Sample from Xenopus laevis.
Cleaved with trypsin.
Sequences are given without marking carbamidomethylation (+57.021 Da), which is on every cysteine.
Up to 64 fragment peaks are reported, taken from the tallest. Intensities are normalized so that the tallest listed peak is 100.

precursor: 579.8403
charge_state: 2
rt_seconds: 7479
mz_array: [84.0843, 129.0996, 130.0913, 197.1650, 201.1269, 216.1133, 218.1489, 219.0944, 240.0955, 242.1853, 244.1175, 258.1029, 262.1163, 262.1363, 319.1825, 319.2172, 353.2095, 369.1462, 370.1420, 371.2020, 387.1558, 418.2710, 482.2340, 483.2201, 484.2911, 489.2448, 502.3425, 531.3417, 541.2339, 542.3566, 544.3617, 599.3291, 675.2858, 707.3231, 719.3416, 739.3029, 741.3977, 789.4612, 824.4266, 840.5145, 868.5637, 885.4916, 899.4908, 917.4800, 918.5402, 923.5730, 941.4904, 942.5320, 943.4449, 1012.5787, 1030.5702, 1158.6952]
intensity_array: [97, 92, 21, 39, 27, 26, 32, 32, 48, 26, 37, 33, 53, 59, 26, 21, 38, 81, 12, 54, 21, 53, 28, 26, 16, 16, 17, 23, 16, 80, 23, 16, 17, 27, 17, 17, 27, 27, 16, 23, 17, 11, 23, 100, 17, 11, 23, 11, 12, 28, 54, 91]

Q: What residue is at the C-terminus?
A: K, lysine.

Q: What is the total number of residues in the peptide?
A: A total of 10 residues.

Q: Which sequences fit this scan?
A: KIEQELVTAK
Est. probability: 99%
Close rivals: n/a

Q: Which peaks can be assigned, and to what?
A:
- y_2, 218.15
- y_4, 418.27
- y_5, 531.34
- y_8, 917.48
- y_9, 1030.57
- b_2, 242.19
- b_6, 741.40
- b_6++, 371.20
- b_7, 840.51
- b_8, 941.49
- b_9, 1012.58
- y_1-H2O, 129.10
- y_1-NH3, 130.09
- y_2-NH3, 201.13
- y_8-H2O, 899.49
- b_3-H2O, 353.21